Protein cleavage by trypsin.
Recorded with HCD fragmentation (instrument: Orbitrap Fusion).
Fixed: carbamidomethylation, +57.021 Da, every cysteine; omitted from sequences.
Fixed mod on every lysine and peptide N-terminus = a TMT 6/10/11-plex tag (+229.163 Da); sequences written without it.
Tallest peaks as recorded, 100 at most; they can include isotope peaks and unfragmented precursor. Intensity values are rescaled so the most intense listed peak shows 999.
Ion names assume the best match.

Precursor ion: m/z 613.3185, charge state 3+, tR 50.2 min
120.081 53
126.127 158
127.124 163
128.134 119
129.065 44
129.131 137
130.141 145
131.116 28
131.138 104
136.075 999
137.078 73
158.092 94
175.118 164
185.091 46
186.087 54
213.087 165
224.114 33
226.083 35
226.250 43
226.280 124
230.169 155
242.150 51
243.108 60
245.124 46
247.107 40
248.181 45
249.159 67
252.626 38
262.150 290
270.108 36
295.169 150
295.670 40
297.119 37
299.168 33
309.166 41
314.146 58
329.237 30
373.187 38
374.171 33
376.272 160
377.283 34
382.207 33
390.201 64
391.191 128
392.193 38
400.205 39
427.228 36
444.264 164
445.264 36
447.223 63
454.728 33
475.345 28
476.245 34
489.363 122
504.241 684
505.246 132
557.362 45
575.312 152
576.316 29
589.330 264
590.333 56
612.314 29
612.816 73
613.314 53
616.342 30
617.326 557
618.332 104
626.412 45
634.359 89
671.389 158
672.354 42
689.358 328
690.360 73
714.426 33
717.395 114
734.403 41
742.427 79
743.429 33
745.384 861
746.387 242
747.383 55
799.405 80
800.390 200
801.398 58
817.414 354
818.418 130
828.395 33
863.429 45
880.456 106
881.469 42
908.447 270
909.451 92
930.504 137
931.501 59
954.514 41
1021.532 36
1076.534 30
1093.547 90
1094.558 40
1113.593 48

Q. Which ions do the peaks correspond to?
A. 175.118 -> y1, 262.150 -> y2, 391.191 -> y3, 575.312 -> y5, 689.358 -> y6, 817.414 -> y7, 930.504 -> y8, 390.201 -> b1, 447.223 -> b2, 504.241 -> b3, 617.326 -> b4, 745.384 -> b5, 908.447 -> b6, 1021.532 -> b7, 158.092 -> y1-NH3, 245.124 -> y2-NH3, 373.187 -> y3-H2O, 374.171 -> y3-NH3, 799.405 -> y7-H2O, 800.390 -> y7-NH3, 400.205 -> y7-H2O^2, 1076.534 -> y9-NH3, 476.245 -> a3, 589.330 -> a4, 880.456 -> a6, 613.314 -> prec^3, 186.087 -> internal-NA, 242.150 -> internal-IQ, 243.108 -> internal-QN, 299.168 -> internal-GIQ, 314.146 -> internal-QNA, 427.228 -> internal-LQNA, 136.075 -> Y immonium, 230.169 -> cleaved tag, 126.127 -> reporter, 127.124 -> reporter, 128.134 -> reporter, 129.131 -> reporter, 130.141 -> reporter, 131.138 -> reporter, 137.078 -> Y immonium+i, 392.193 -> y3+i, 505.246 -> b3+i, 576.316 -> y5+i, 590.333 -> a4+i, 618.332 -> b4+i, 690.360 -> y6+i, 746.387 -> b5+i, 801.398 -> y7-NH3+i, 818.418 -> y7+i, 909.451 -> b6+i, 931.501 -> y8+i

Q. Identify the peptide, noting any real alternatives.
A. CGGIQYLQNAIESR
Estimated probability: 99%
Next best: none close

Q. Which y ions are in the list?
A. y1, y2, y3, y5, y6, y7 and y8.